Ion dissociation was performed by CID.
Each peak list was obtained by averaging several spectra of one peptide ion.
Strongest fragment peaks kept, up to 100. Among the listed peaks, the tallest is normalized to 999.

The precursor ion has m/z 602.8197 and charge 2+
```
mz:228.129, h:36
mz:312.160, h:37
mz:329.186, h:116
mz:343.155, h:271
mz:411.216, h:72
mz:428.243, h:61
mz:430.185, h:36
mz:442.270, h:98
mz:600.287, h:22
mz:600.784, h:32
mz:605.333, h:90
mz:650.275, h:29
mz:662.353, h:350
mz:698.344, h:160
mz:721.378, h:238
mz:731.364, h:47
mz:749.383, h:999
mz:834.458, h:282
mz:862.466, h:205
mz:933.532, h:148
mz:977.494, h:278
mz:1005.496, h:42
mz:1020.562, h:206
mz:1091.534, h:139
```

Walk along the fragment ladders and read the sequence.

The uncharged mass of the precursor at m/z 602.8197 (2+) is 1203.625 Da.

Start at 19.018 (water plus a proton) and follow the y series from the C-terminus:
y(n) 329.186: +310.168 = unidentified residues
y(n) 442.270: +113.084 = L/I
y(n) 605.333: +163.063 = Y
y(n) 662.353: +57.020 = G
y(n) 749.383: +87.030 = S
y(n) 862.466: +113.083 = L/I
y(n) 977.494: +115.028 = D
y(n) 1091.534: +114.040 = N
Last y -> MH+ (whole peptide): 113.10 = L/I

b series, reading in from the N-terminus, initial value a proton (1.007):
b2 228.129: +227.122 = a gap that may be A + R, or L/I + N, or Q + V (this step gives no order)
b3 343.155: +115.026 = D
b(n) 600.287: +257.132 = a gap that may be A + W, or E + K, or R + T (this step gives no order)

Reading, N- to C-terminus: LNDLSGYL<gap 310.168> (unresolved stretches are given as masses). Any L could be I.

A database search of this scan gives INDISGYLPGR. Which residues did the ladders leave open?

The gap of 310.168 is PGR, calculated 310.175.
Total: 1203.625 Da calculated, 1203.625 Da from the precursor.

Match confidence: 99%
Fragment ions: 228.129 b2; 312.160 y3-NH3; 329.186 y3; 343.155 b3; 430.185 internal-NDIS; 442.270 y4; 600.287 b6; 605.333 y5; 662.353 y6; 731.364 y7-H2O; 749.383 y7; 862.466 y8; 977.494 y9; 1091.534 y10